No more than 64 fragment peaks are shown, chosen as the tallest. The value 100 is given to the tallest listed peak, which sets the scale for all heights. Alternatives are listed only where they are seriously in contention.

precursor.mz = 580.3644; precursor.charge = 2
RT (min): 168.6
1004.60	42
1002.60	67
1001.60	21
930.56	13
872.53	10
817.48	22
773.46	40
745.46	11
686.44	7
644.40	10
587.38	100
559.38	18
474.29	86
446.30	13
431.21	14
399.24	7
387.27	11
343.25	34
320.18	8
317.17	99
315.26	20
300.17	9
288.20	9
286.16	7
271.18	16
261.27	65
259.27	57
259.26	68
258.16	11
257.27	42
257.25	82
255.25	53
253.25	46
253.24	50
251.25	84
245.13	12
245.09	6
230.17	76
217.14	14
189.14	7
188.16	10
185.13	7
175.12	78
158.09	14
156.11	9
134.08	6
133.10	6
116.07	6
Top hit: (tmt)-LMIWVLR
Assignment confidence: 98%
PTMs: a TMT 6/10/11-plex tag on the N-terminus
Elemental formula: C53[13C]4H95N12[15N]O10S
Calculated mass: 1158.7150 Da
Bonds covered: 6 of 6
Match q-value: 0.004
From protein: GDP-L-fucose synthase (MGAL_10B027456, A0A8B6CCQ1)
Species: Mytilus galloprovincialis
Matched peaks: y1-NH3+ at 158.09, y1+ at 175.12, cleaved tag at 230.17, y2-NH3+ at 271.18, y2+ at 288.20, a1+ at 315.26, b1+ at 343.25, y3+ at 387.27, internal IWV at 399.24, internal MIW at 431.21, a2+ at 446.30, b2+ at 474.29, a3+ at 559.38, b3+ at 587.38, y5+ at 686.44, a4+ at 745.46, b4+ at 773.46, y6+ at 817.48, b5+ at 872.53

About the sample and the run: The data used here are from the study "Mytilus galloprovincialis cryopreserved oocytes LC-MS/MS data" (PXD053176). Organism of origin: Mytilus galloprovincialis. Sample conditions: material: oocytes; multiplexed conditions: seawater control, DMSO 1.5 M, ethylene glycol 1.5 M, each cryoprotectant with flash freezing or monitored slow freezing; fraction: 8. The digestion used trypsin. The spectra were recorded on LTQ Orbitrap Elite.